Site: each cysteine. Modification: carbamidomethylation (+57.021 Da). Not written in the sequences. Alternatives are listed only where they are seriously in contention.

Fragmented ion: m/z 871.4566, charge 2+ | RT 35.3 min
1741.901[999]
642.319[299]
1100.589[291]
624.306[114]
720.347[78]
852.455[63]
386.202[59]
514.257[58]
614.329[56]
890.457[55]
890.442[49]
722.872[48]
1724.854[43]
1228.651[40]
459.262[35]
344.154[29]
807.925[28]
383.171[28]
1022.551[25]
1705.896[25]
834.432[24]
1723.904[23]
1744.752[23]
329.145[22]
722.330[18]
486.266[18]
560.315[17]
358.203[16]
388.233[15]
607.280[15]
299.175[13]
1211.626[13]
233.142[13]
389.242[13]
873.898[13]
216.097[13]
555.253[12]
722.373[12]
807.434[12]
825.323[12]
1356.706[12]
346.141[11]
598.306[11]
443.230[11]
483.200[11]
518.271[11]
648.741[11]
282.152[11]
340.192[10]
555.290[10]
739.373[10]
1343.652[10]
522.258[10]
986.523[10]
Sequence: GAGLSGAQPIGLCTAGVGR
Chance of being right: 99%
PTMs: only the fixed ones
Formula: C72H124N24O24S
Precursor error: +2.6 ppm
Matched intensity: 82%
Cleavages seen: 12 of 18
Source protein: Peptidoglycan-associated outer membrane lipoprotein (CCNA_00784, A0A0H3C7T2)
Species: Caulobacter vibrioides
Order not shown by the fragments: G1-A2, G3-L4, G11-L12, G16-R19
Fragment assignments: y4 at 388.233 | y5 at 459.262 | y6 at 560.315 | y7 at 720.347 | y9 at 890.457 | y11 at 1100.589 | y12 at 1228.651 | y14 at 1356.706 | y15++ at 722.373 | y17++ at 807.434 | b4 at 299.175 | b5 at 386.202 | b6 at 443.230 | b7 at 514.257 | b8 at 642.319 | b9 at 739.373 | b10 at 852.455 | b12 at 1022.551 | y10-NH3 at 986.523 | y12-NH3 at 1211.626 | b8-H2O at 624.306 | b10-H2O at 834.432 | a7 at 486.266 | a8 at 614.329 | parent at 1741.901 | SGA internal at 216.097 | SGAQ internal at 344.154

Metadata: Species sampled: Caulobacter vibrioides NA1000. Conditions of this sample: strain: NA1000; medium: PYE. The proteins were cleaved with trypsin. The mass spectrometer was timsTOF Pro.